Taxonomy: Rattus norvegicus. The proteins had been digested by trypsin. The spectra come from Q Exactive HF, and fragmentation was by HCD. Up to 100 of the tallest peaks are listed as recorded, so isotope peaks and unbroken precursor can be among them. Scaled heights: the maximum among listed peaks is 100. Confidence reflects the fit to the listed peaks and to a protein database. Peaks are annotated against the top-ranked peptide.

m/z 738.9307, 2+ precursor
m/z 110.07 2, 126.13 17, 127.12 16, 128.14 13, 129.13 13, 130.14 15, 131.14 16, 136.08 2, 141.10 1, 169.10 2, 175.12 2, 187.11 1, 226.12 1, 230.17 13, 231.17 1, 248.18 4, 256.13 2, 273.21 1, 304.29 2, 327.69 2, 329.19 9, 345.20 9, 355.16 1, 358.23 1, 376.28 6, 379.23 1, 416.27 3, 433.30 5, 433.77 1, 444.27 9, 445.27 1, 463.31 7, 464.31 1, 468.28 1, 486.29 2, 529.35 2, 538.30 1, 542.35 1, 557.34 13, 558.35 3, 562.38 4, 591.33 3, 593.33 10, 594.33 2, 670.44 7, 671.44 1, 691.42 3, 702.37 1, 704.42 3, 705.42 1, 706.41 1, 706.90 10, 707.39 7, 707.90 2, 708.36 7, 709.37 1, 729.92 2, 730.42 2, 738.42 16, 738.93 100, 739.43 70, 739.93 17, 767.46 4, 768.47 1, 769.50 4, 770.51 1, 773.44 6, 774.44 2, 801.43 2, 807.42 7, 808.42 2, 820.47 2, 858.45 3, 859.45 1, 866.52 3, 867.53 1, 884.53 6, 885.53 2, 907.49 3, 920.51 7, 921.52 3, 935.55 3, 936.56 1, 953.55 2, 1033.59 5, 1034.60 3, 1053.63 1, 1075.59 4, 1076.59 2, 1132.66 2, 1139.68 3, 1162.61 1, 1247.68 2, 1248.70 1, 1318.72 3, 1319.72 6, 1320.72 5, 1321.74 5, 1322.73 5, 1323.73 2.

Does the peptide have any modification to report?
Yes. The peptide carries the following: a TMT 6/10/11-plex tag on the N-terminus, carbamidomethylation on C7 and a TMT 6/10/11-plex tag on K9.

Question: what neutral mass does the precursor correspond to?
With 1.00728 as the proton mass, (m/z − 1.00728) × 2 = 1475.847 Da.

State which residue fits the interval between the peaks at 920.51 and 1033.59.
Peak-to-peak difference 113.08; matches leucine or isoleucine (L/I), residue mass 113.08.

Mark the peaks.
tag reporter = 126.13, tag reporter = 127.12, tag reporter = 128.14, tag reporter = 129.13, tag reporter = 130.14, tag reporter = 131.14, cleaved tag = 230.17, cleaved tag iso1 = 231.17, b(1) = 345.20, y(1) = 376.28, a(2) = 416.27, y(2) = 433.30, b(2) = 444.27, b(2) iso1 = 445.27, a(3) = 529.35, b(3) = 557.34, b(3) iso1 = 558.35, y(3) = 593.33, y(3) iso1 = 594.33, b(4) = 670.44, b(4) iso1 = 671.44, y(4) = 708.36, y(4) iso1 = 709.37, prec-H2O 2+ = 729.92, prec-NH3 2+ = 730.42, prec 2+ = 738.93, prec 2+ iso1 = 739.43, prec 2+ iso2 = 739.93, b(5) = 769.50, y(5) = 807.42, y(5) iso1 = 808.42, b(6)-H2O = 866.52, b(6)-H2O iso1 = 867.53, b(6) = 884.53, b(6) iso1 = 885.53, y(6) = 920.51, y(6) iso1 = 921.52, y(7) = 1033.59, y(7) iso1 = 1034.60, y(8) = 1132.66

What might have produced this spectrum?
[TMT6plex]-DVIIVDC[Carbamidomethyl]GK[TMT6plex] (prob. 99%)
Apparently also in the isolation window: [TMT6plex]-QQAPLVSVSPASEEVSK[TMT6plex], 3+, precursor 738.75. Ions: y(2) = 463.31, b(2) = 486.29, y(3) = 562.38, y(4) = 691.42, b(5) = 767.46, y(5) = 820.47, y(6) = 907.49, y(8) = 1075.59, y(9) = 1162.61